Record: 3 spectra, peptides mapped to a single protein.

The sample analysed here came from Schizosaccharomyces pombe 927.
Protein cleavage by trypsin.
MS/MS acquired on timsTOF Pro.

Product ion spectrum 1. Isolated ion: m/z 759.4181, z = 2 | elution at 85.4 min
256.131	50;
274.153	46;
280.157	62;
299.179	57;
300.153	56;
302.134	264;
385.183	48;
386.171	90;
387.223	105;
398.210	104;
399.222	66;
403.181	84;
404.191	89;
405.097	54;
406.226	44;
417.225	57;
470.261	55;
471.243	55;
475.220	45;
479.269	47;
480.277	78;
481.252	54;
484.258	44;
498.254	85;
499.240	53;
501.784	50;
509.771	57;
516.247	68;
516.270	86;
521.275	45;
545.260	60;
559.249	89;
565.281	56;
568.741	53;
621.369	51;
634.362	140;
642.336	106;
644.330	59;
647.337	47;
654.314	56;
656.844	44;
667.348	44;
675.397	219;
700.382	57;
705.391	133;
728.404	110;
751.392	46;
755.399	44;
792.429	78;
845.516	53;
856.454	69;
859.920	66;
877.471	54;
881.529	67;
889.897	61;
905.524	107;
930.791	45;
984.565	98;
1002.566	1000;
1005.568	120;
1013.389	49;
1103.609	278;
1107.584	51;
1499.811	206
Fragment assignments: 521.275 (y4) | 634.362 (y5) | 705.391 (y6) | 792.429 (y7) | 905.524 (y8) | 1002.566 (y9) | 501.784 (y9^2) | 1103.609 (y10) | 302.134 (b3) | 516.270 (b5) | 984.565 (y9-H2O) | 700.382 (y13-NH3^2) | 498.254 (b5-H2O) | 399.222 (TPLS internal)
Suggested sequence: TAELTPLSALC(+57.02)LTK [99%]

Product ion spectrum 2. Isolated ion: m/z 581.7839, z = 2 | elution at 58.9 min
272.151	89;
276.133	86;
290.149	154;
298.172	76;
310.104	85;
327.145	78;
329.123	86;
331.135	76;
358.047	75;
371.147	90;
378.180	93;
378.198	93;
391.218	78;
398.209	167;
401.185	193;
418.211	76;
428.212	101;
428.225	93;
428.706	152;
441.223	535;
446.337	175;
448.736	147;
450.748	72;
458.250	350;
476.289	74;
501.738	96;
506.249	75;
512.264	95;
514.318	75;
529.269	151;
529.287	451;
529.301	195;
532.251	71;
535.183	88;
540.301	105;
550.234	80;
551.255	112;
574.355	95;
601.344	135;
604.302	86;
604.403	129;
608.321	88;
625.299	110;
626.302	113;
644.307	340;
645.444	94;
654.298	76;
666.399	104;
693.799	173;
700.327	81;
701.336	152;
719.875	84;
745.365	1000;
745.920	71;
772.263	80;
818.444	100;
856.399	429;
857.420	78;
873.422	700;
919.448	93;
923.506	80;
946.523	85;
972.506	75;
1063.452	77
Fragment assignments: 458.250 (y3) | 529.287 (y4) | 644.307 (y5) | 745.365 (y6) | 873.422 (y7) | 290.149 (b3) | 418.211 (b4) | 441.223 (y3-NH3) | 512.264 (y4-NH3) | 626.302 (y5-H2O) | 856.399 (y7-NH3) | 428.212 (y7-H2O^2) | 428.706 (y7-NH3^2) | 501.738 (y8-H2O^2) | 401.185 (b4-NH3) | 276.133 (FQ internal)
Suggested sequence: AAFQTDAPWR [99%]

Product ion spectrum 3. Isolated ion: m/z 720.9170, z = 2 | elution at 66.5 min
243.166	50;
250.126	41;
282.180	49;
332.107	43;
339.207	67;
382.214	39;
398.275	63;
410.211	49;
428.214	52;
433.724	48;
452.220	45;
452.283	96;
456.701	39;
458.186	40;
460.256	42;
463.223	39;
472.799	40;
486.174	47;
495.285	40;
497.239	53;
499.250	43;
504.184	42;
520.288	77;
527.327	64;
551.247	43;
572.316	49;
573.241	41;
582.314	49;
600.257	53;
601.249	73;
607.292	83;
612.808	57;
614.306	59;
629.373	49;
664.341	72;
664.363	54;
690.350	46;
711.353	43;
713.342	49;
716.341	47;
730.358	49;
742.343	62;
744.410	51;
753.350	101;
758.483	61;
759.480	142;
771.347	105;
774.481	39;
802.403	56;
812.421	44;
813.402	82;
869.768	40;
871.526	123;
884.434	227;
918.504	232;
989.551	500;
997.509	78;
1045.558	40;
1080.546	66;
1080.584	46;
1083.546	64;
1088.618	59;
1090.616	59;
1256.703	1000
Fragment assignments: 758.483 (y7) | 918.504 (y8) | 989.551 (y9) | 495.285 (y9^2) | 1088.618 (y10) | 1256.703 (y12) | 664.363 (y13^2) | 282.180 (b3) | 452.283 (b5) | 243.166 (y2-NH3)
Suggested sequence: IAPAVAC(+57.02)GNTIILK [99%]

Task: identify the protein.
Putative aldehyde dehydrogenase-like protein C9E9.09c (SPAC9E9.09c, O14293).

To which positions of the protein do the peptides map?
AAFQTDAPWR (71-80), IAPAVACGNTIILK (181-194), TAELTPLSALCLTK (195-208).

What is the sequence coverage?
Coverage: 38 of 503 residues, 8%.